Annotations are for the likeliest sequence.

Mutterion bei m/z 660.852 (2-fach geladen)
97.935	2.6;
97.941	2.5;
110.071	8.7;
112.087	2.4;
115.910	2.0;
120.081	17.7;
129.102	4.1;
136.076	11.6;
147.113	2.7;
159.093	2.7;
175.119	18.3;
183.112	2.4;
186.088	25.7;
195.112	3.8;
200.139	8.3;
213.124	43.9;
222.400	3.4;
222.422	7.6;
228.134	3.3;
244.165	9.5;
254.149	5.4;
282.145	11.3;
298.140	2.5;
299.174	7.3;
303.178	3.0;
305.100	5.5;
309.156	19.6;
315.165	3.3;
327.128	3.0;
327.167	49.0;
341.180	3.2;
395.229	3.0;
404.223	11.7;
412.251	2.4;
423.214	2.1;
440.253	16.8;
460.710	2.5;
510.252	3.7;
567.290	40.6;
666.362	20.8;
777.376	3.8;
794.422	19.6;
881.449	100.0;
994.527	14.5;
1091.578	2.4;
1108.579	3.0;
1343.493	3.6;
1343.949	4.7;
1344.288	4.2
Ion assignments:
175.119 y1+ +R
303.178 y2+ +Q
404.223 y3+ +T
567.290 y4+ +Y
666.362 y5+ +V
794.422 y6+ +Q
881.449 y7+ +S
994.527 y8+ +I
1108.579 y9+ +N
213.124 b2+ +(+27.99)-IA
327.167 b3+ +N
440.253 b4+ +I
195.112 b2-H2O+
309.156 b3-H2O+
510.252 b5-NH3+
299.174 a3+
186.088 int. AN
200.139 int. NI-CO
228.134 int. NI
315.165 int. NIS
112.087 immonium R-NH3
136.076 immonium Y
ID: (+27.99)-IANISQVYTQR
Posterior probability: 85%
Intensity explained: 77% | Bond coverage: 9 of 10 | Source protein: Proteasome alpha-type subunits domain-containing protein (SMACR_05500, A0A8S9A1W0) | Species: Sordaria macrospora | Observed mass: 1319.689 Da

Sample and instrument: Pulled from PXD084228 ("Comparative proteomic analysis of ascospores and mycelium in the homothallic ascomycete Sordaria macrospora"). The sample material stems from Sordaria macrospora. Sample conditions: genotype: wild type; medium: SWG medium. Digest: trypsin. The instrument was Q Exactive HF, and the fragmentation method was HCD.